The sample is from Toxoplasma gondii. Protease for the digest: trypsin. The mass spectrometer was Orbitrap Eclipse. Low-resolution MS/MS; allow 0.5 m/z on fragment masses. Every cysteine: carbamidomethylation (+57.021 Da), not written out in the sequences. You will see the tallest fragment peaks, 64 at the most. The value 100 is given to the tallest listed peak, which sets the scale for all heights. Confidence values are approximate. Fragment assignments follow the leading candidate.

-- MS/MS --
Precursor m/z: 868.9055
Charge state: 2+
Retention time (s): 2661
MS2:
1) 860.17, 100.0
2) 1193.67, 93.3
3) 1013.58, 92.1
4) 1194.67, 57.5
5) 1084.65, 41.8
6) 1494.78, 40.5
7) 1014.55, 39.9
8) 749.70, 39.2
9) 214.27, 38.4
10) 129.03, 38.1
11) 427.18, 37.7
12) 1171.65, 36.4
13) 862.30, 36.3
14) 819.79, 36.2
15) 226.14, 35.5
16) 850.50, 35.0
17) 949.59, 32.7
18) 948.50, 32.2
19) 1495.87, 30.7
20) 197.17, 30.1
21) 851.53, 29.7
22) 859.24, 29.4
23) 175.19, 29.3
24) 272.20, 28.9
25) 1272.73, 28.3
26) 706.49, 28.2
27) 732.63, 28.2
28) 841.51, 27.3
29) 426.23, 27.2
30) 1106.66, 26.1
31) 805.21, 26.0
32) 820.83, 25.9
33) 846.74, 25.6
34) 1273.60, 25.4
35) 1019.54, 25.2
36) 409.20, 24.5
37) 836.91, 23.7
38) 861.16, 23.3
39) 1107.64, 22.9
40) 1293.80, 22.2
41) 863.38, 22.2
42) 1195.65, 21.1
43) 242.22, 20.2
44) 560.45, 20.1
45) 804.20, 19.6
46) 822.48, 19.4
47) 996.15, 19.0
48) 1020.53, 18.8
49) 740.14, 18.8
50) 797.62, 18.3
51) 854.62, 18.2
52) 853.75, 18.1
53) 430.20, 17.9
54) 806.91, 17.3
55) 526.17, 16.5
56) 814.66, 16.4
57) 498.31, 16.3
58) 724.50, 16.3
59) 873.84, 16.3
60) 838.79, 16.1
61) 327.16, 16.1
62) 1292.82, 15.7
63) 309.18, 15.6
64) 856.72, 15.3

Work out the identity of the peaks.
175.19 -> y(1) | 272.20 -> y(2) | 309.18 -> a(3) | 498.31 -> y(8)-18^2+ | 706.49 -> b(7)-18 | 724.50 -> b(7) | 749.70 -> y(13)^2+ | 860.17 -> precursor-18^2+ | 1013.58 -> y(8) | 1014.55 -> y(8) M+1 | 1084.65 -> y(9) | 1171.65 -> y(10) | 1272.73 -> y(11) | 1273.60 -> y(11) M+1

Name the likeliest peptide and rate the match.
(-17.03)-QKPQTSAPFSCSYPR
Assignment confidence: almost certain, 99%